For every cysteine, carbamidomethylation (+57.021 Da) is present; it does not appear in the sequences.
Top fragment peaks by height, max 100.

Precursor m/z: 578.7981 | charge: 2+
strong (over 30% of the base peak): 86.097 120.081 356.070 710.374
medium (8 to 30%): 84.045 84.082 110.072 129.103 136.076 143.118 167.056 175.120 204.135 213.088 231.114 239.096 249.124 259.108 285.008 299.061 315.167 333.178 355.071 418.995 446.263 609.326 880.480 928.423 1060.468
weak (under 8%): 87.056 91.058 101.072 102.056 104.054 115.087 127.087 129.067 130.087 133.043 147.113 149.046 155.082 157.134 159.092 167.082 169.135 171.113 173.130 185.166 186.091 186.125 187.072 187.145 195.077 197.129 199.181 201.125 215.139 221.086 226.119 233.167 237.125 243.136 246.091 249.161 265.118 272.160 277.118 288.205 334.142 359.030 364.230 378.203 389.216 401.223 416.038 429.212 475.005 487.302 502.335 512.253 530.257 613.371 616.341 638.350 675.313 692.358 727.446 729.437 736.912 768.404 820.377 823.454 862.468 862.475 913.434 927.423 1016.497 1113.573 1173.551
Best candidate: EFGLTYLEGK - 99%
Molecular formula: C54H81N11O17
Calculated mass: 1155.5812 Da
Error: +0.4 ppm
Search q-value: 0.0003
Observed mass: 1155.582 Da
Order not fixed by the main ion series: E1-F2
Fragment annotation: 147.113 -> y1 | 204.135 -> y2 | 333.178 -> y3 | 446.263 -> y4 | 609.326 -> y5 | 710.374 -> y6 | 823.454 -> y7 | 880.480 -> y8 | 277.118 -> b2 | 334.142 -> b3 | 129.103 -> y1-H2O | 130.087 -> y1-NH3 | 186.125 -> y2-H2O | 315.167 -> y3-H2O | 692.358 -> y6-H2O | 862.468 -> y8-H2O | 259.108 -> b2-H2O | 429.212 -> b4-H2O | 530.257 -> b5-H2O | 102.056 -> a1 | 249.124 -> a2 | 143.118 -> GL-CO internal | 171.113 -> GL internal | 187.072 -> EG internal | 187.145 -> LT-CO internal | 197.129 -> LT-H2O internal | 215.139 -> LT internal | 237.125 -> TY-CO internal | 243.136 -> LE internal | 265.118 -> TY internal | 272.160 -> GLT internal | 378.203 -> LTY internal | 84.045 -> E-H2O immonium | 84.082 -> K-NH3 immonium | 86.097 -> L/I immonium | 120.081 -> F immonium | 136.076 -> Y immonium

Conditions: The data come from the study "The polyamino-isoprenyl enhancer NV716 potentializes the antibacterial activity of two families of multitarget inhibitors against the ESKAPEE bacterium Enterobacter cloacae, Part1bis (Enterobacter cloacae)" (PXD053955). The sample was sourced from Enterobacter cloacae. Sample conditions: strain: ATCC 23355; material: cell lysate; extract: streptavidin enrichment of click-labelled proteins. The proteins had been digested by trypsin. Tandem mass spectra were obtained on Q Exactive Plus. Where isotope peaks gave a fragment's charge, it was converted to its singly charged m/z.